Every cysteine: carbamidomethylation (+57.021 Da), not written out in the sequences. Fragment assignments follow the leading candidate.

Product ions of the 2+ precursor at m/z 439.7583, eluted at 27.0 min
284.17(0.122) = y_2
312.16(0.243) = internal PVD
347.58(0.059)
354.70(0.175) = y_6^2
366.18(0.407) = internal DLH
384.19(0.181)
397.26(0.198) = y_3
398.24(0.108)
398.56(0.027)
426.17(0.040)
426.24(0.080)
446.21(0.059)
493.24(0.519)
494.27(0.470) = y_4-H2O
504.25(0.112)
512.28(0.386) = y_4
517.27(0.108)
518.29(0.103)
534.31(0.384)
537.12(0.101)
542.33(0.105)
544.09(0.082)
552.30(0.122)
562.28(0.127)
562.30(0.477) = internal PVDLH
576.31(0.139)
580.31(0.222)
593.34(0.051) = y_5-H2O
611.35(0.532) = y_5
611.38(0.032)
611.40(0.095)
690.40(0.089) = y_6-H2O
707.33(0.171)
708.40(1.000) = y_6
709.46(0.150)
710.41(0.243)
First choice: GIPVDLHK (99%)
Formula: C40H67N11O11; Matched intensity: 55%; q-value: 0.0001; Source protein: DNA gyrase subunit B (gyrB, A0A1M7C1Y7); Residues: 81-88; Taxon: Flavobacterium johnsoniae; Measured neutral mass: 877.502 Da; Residues the ladder does not order: G1-I2, H7-K8

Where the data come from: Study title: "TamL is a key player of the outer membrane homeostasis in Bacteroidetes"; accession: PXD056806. The biological source of the sample is Flavobacterium johnsoniae. The study asks what the TamA-like lipoprotein TamL does in the Bacteroidota Flavobacterium johnsoniae, using an IPTG-controlled TamL depletion strain. Cells were grown with IPTG (TamL expressed) or without it (TamL depleted), and outer membrane fractions and outer membrane vesicles were compared by label-free proteomics, with lipidomics and pull-downs as further analyses. The sample: medium: CYE medium. enzyme=trypsin. Recorded on timsTOF Pro.